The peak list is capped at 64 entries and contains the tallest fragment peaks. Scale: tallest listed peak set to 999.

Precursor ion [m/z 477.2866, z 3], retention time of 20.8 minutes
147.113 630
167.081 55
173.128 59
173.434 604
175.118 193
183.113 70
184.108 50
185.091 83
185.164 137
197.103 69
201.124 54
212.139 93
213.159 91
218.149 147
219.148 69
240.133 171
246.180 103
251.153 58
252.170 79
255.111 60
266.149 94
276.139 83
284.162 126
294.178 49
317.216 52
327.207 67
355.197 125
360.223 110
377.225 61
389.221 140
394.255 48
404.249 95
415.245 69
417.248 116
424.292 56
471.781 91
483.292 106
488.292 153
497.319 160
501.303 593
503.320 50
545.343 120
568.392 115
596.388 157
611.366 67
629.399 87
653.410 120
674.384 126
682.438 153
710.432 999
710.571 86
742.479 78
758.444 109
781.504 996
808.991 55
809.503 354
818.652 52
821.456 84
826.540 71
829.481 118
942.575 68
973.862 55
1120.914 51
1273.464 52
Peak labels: 147.11 y1 +K, 218.15 y2 +A, 317.22 y3 +V, 404.25 y4 +S, 501.30 y5 +P, 251.15 y5++, 629.40 y6 +K, 758.44 y7 +E, 829.48 y8 +A, 415.25 y8++, 942.58 y9 +L, 471.78 y9++, 276.14 b2 +M(ox)K, 389.22 b3 +L, 488.29 b4 +V, 201.12 y2-NH3, 483.29 y5-H2O, 212.14 b2-CH4SO, 424.29 b4-CH4SO, 266.15 PSV-H2O internal, 284.16 PSV internal, 355.20 EKP internal
Rank 1: M(ox)KLVLAEKPSVAK (confidence 99%)
Molecular formula: C64H116N16O18S
Calculated mass: 1428.8374 Da
Matched intensity: 33%
Bond coverage: 11 of 12
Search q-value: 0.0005
Precursor neutral mass: 1428.838 Da

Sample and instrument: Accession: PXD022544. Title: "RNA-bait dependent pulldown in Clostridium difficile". Species sampled: Clostridioides difficile 630. Experimental condition: strain: 630; material: cell lysate; extract: RNA-bait pull-down eluate (streptavidin beads). Digestion protease: trypsin. Tandem mass spectra were obtained on Orbitrap Fusion by means of HCD fragmentation.